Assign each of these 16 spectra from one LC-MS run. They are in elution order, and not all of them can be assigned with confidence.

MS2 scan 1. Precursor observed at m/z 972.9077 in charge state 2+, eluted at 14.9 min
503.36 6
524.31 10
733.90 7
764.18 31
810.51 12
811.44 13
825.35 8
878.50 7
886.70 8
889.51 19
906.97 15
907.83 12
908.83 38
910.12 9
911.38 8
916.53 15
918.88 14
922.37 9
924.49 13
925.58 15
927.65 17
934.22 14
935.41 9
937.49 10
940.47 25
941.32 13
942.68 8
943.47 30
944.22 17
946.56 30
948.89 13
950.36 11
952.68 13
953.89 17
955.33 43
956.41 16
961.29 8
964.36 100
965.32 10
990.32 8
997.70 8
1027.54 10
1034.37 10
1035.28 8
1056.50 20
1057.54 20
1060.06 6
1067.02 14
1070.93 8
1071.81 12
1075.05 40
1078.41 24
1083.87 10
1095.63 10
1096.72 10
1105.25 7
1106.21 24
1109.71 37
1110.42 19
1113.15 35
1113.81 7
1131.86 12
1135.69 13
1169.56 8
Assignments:
y15²⁺ 764.18
b7 889.51
y17²⁺ 908.83
precursor-H2O²⁺ 964.36
y11 1056.50
b9 1057.54
What it could be:
  EC(cam)EGRQEPASGGGGTC(cam)HR | 60%

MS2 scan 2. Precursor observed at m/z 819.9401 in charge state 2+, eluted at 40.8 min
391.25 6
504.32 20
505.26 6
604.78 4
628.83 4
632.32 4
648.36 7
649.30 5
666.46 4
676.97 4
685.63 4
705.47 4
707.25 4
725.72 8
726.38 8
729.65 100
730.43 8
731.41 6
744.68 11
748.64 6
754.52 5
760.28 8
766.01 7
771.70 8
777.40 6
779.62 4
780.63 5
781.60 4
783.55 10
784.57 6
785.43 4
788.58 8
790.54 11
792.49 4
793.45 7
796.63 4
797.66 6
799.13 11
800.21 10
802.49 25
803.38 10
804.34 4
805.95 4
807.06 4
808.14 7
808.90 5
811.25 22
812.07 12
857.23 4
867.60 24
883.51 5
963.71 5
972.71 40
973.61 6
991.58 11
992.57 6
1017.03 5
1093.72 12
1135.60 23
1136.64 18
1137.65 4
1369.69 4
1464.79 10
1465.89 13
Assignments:
y4 504.32
y4 isotope 505.26
b5 648.36
b7 802.49
b7 isotope 803.38
precursor-H2O²⁺ 811.25
y9 991.58
b10 1135.60
b10 isotope 1136.64
y12 1369.69
b13 1464.79
What it could be:
  IRHIQPGAFDTLDR | 90%

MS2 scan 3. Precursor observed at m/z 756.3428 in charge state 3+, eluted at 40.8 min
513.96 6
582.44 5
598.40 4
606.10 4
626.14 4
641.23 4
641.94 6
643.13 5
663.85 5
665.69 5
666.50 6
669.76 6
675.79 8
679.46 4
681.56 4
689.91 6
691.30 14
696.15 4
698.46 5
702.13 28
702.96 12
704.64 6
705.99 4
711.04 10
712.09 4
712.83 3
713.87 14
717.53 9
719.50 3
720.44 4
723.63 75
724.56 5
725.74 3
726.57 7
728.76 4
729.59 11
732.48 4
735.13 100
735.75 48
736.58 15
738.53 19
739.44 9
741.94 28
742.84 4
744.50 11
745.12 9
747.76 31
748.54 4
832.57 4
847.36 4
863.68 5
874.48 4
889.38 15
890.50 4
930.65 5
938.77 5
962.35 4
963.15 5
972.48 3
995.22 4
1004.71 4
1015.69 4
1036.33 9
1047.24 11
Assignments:
y15³⁺ 691.30
y10²⁺ 711.04
y16³⁺ 723.63
b6 732.48
b7 847.36
y6 889.38
y6 isotope 890.50
y15²⁺ 1036.33
b16²⁺ 1047.24
What it could be:
  VPM(ox)M(ox)LQDQEHHWYLHDR | 90%

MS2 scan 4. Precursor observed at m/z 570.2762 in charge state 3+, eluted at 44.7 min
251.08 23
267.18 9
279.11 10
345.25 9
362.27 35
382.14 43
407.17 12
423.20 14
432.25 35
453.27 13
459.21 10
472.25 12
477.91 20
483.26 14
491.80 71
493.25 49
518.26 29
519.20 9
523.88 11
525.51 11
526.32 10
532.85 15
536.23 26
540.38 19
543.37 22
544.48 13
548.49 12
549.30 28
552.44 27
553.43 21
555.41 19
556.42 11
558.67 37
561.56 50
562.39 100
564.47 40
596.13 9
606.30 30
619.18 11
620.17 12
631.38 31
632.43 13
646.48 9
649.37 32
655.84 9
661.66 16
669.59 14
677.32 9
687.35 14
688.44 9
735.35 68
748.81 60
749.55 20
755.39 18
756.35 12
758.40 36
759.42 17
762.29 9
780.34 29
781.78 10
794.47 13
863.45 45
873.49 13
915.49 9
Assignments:
y2-NH3 267.18
b4 472.25
y7²⁺ 477.91
y4 518.26
y4 isotope 519.20
b5 543.37
precursor-H2O³⁺ 564.47
y5 631.38
y5 isotope 632.43
b7 755.39
b13²⁺ 781.78
y6 794.47
b8 915.49
What it could be:
  VRTDAPDC(cam)YLSFHK | 90%

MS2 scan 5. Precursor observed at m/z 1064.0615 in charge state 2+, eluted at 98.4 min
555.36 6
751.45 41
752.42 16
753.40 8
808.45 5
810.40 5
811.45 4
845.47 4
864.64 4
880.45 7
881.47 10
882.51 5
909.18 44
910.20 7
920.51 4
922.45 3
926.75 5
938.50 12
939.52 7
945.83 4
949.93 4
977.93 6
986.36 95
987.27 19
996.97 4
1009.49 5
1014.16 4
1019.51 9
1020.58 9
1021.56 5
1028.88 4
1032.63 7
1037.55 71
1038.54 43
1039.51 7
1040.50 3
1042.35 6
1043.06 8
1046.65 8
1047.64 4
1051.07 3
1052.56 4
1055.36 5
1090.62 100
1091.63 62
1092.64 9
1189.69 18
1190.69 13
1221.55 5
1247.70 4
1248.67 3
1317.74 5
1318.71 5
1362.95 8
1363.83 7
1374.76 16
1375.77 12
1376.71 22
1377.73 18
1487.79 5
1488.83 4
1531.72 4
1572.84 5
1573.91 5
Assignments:
y5 555.36
y7 751.45
y7 isotope 752.42
b8 753.40
b9 810.40
b9 isotope 811.45
y8 880.45
b10-H2O 920.51
b10 938.50
b10 isotope 939.52
y19²⁺ 986.36
b11-H2O 1019.51
b11-NH3 1020.58
b11-NH3 isotope 1021.56
b11 1037.55
b11 isotope 1038.54
y10 1090.62
y10 isotope 1091.63
y11 1189.69
y11 isotope 1190.69
b13 1247.70
b13 isotope 1248.67
y12 1317.74
y13 1374.76
y13 isotope 1375.77
b14 1376.71
b14 isotope 1377.73
y14 1487.79
y14 isotope 1488.83
b16 1572.84
b16 isotope 1573.91
What it could be:
  GVPEGAELGQVPLEPVGPPER | 99%

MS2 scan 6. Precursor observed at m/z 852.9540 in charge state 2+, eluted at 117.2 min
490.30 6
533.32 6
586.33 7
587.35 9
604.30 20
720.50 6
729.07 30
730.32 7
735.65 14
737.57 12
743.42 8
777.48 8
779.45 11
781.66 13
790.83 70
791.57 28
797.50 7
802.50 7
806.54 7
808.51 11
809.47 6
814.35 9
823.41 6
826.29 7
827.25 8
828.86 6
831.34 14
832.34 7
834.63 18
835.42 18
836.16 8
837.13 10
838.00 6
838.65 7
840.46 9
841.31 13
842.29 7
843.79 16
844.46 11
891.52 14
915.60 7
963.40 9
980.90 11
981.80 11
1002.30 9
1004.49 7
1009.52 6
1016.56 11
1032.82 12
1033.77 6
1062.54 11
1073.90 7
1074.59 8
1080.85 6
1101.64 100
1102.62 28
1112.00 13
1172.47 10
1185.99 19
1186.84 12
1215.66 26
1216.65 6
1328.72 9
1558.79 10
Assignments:
b4 490.30
b5-H2O 586.33
b5-NH3 587.35
b5 604.30
y13²⁺ 729.07
b7-NH3 797.50
y14²⁺ 802.50
b7 814.35
precursor-H2O²⁺ 843.79
y8 891.52
b8 915.60
y9 1004.49
y10 1101.64
y10 isotope 1102.62
y11 1215.66
y11 isotope 1216.65
y12 1328.72
b14 1558.79
What it could be:
  TFQLNPITGDMQLVK | 99%

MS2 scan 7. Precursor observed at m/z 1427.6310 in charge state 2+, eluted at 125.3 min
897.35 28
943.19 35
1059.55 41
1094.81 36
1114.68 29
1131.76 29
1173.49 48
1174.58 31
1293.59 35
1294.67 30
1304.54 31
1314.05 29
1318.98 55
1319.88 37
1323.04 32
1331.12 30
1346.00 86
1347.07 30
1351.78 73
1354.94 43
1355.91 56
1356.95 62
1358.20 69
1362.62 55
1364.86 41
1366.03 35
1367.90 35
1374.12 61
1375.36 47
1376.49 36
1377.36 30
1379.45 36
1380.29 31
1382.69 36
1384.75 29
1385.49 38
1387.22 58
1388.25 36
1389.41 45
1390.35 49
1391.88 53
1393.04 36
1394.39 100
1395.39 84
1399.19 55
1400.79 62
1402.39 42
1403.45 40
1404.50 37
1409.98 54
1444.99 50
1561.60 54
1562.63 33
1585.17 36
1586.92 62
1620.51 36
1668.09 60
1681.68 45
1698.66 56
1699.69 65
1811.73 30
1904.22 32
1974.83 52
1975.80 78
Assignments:
y7 897.35
y9 1173.49
y9 isotope 1174.58
b11 1293.59
b11 isotope 1294.67
y11-NH3 1384.75
y12 1561.60
y12 isotope 1562.63
b14 1681.68
y13 1698.66
y13 isotope 1699.69
y14 1811.73
y15 1974.83
y15 isotope 1975.80
What it could be:
  FAGNYDLVYLHC(cam)EVYLC(cam)DTMNEK | 90%

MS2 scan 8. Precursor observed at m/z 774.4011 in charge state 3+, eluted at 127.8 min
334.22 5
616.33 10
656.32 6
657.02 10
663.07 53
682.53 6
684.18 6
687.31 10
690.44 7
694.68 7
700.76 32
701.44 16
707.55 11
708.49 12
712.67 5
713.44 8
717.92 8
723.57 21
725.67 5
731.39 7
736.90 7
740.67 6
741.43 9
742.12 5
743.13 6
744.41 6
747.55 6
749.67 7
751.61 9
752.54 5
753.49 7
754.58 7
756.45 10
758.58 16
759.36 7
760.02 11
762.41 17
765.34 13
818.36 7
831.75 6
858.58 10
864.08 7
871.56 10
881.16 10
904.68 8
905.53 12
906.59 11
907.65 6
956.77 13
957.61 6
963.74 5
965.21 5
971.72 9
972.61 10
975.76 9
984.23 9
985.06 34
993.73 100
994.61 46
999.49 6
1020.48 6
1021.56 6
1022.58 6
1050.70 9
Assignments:
y5 616.33
y6 687.31
b13²⁺ 690.44
y14²⁺ 701.44
y20³⁺ 713.44
y7 758.58
y17²⁺ 864.08
y8 871.56
y10 999.49
What it could be:
  LASHWDLPMLSAGALAAGFQHK | 90%

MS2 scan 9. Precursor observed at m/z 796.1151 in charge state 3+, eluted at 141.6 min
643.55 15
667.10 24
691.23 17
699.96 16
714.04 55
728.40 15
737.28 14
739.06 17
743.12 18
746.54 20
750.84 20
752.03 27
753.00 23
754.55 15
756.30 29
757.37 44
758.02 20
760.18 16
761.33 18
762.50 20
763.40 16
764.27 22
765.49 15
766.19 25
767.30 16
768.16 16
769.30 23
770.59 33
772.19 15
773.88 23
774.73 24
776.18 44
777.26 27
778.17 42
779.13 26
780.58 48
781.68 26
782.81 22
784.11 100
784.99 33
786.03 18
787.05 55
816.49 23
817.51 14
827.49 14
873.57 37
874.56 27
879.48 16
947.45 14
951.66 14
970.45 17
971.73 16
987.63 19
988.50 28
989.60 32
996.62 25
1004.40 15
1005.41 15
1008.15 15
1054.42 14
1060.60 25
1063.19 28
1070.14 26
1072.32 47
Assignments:
y14²⁺ or b14²⁺ 757.37
b7 761.33
y7 816.49
y7 isotope 817.51
y8 873.57
b9 987.63
y9 988.50
b19²⁺ 1008.15
b20²⁺ 1072.32
What it could be:
  KSTTELTIILQGLDGPVFTQPK | 90%

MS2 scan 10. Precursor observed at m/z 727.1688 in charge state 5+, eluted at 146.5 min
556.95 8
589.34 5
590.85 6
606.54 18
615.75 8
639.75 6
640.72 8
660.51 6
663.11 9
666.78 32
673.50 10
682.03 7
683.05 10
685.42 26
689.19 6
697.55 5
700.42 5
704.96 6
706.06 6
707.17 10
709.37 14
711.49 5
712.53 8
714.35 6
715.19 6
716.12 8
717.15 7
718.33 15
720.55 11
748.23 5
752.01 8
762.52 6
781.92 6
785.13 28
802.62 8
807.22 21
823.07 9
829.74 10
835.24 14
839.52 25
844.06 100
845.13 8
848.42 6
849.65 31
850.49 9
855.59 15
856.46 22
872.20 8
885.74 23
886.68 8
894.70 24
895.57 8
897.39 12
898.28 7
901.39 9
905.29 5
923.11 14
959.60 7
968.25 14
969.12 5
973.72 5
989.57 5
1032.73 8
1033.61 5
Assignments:
y11²⁺ 606.54
y12²⁺ 663.11
y13²⁺ 720.55
y14²⁺ 785.13
b14²⁺ 844.06
y15²⁺ 849.65
b7-NH3 856.46
b15²⁺ 894.70
y16²⁺ 923.11
b16²⁺ 968.25
What it could be:
  FLFPRPDQQHSVAYTFEEDIVTTVQASYSKK | 90%

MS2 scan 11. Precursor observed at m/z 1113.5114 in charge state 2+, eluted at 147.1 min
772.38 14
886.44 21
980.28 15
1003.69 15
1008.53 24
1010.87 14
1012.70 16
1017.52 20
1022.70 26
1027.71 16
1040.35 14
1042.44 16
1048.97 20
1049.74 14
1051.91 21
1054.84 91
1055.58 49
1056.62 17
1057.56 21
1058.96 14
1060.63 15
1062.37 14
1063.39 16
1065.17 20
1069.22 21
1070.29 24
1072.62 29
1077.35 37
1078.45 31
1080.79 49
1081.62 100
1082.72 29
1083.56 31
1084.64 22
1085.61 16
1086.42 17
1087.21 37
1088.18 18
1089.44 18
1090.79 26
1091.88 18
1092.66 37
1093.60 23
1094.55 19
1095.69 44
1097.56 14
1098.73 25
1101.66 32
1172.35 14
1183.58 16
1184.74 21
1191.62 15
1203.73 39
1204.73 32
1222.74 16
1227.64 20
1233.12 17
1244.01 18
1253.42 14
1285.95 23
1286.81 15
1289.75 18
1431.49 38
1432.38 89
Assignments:
y6 772.38
y7 886.44
y8 1017.52
b10-H2O 1191.62
What it could be:
  EYVLDLEM(ox)VTMNSLM(ox)SYR | 55%

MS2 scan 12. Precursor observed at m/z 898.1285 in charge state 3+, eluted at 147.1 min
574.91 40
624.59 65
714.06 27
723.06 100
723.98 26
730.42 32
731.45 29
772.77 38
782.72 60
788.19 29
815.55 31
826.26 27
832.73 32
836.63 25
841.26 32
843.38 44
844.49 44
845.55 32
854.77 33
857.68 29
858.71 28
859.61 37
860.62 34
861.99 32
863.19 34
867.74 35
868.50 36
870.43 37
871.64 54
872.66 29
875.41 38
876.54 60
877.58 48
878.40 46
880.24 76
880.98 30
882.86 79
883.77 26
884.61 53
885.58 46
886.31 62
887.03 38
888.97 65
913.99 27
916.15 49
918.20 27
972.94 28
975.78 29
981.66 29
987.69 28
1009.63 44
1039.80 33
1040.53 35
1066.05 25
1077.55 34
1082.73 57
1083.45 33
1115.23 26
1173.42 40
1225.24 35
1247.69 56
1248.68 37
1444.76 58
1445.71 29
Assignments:
b14²⁺ 772.77
b18²⁺ 1009.63
y11 1247.69
y11 isotope 1248.68
What it could be:
  ELHETLQSVPDVPVKEDTNSVVEK | 45%

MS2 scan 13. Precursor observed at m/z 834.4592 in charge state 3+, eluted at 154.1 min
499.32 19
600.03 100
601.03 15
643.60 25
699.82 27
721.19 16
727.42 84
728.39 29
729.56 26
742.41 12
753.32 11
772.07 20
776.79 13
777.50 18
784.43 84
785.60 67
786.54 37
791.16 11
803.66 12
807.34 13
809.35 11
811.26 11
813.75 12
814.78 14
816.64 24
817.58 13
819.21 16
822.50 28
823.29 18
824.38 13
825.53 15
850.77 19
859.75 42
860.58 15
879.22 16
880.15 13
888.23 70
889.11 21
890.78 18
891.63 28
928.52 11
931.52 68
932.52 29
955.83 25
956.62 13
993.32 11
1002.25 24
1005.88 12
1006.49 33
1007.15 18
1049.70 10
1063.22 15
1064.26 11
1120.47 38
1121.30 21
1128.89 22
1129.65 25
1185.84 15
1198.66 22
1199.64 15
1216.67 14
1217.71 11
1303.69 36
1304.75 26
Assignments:
y4 499.32
y11²⁺ 600.03
y12²⁺ or b12-H2O²⁺ 643.60
y13²⁺ 699.82
y6 727.42
y6 isotope 728.39
y7 784.43
b16²⁺ 859.75
b17²⁺ 888.23
y17²⁺ 928.52
y8 931.52
y8 isotope 932.52
b19²⁺ 1002.25
y11 1198.66
y11 isotope 1199.64
b11 1216.67
b11 isotope 1217.71
b12 1303.69
b12 isotope 1304.75
What it could be:
  LTLFGNSLKELSPGIFGPMPNLR | 90%

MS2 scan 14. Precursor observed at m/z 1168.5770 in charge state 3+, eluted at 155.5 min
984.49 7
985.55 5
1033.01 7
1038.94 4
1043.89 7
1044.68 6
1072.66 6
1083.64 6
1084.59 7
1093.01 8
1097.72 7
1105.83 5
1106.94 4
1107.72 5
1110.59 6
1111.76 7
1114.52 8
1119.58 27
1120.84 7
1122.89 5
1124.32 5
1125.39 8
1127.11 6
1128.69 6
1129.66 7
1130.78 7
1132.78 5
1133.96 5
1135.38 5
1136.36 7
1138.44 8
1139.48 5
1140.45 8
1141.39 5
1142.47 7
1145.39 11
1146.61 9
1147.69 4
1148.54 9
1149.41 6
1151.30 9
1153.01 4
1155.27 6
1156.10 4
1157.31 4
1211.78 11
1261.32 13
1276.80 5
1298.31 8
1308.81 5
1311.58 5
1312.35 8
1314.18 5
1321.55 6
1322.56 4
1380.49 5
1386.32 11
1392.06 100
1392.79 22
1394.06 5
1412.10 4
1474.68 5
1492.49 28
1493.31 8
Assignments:
y10 1083.64
y20²⁺ or y29³⁺ 1119.58
b9 1129.66
What it could be:
  FLFPRPDQQHSVAYTFEEDIVTTVQASYSK | 60%

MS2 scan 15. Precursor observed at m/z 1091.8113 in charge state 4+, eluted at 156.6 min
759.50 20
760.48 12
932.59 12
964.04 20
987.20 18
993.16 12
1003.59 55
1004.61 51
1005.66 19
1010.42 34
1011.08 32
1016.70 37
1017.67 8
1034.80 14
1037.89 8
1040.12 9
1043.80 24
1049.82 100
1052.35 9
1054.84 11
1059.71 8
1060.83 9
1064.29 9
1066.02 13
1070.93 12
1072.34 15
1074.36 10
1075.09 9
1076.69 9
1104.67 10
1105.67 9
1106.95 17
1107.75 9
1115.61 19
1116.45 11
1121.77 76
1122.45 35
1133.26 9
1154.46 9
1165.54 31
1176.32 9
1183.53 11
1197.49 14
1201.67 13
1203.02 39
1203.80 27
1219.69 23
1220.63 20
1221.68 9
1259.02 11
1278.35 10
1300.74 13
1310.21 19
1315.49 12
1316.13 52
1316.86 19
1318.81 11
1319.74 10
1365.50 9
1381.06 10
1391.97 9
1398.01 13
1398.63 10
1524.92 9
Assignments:
y7 759.50
y7 isotope 760.48
y9 1003.59
b18²⁺ 1034.80
y10 1104.67
y10 isotope 1105.67
y11-H2O 1201.67
b32³⁺ 1203.02
y11 1219.69
y11 isotope 1220.63
y12-H2O 1300.74
y12 1318.81
y12 isotope 1319.74
What it could be:
  GLQVALEEFHKHPPVQWAFQETSVESAVDTPFPAGIFVR | 90%

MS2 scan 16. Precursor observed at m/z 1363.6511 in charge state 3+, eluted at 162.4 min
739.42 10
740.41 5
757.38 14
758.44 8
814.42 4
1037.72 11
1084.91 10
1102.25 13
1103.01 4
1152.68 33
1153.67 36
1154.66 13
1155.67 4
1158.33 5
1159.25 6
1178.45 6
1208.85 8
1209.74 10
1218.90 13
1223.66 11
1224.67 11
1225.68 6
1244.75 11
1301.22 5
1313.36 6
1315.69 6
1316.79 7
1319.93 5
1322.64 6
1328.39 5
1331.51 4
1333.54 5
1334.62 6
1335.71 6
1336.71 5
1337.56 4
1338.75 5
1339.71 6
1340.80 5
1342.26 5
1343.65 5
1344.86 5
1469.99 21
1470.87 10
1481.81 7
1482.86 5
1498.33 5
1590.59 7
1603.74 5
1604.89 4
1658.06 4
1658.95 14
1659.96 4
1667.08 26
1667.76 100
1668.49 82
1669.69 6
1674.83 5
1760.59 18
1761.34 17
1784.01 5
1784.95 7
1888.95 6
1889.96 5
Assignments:
b6-H2O 739.42
b6 757.38
b6 isotope 758.44
y6 814.42
y9 1152.68
y20²⁺ 1158.33
y21²⁺ 1208.85
y10 1223.66
b12 1315.69
y31²⁺ or y14 1667.08
What it could be:
  ETVQLWPGPSGYSSLATLEGSM(ox)DGEEQAPQLYVLYEK | 90%

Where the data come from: This sample is of Homo sapiens origin. Experimental condition: method: Orbitrap Fusion Lumos, trypsin digest, CID. Protease for the digest: trypsin. The fragmentation method was CID. Fragment m/z values are accurate only to about 0.5.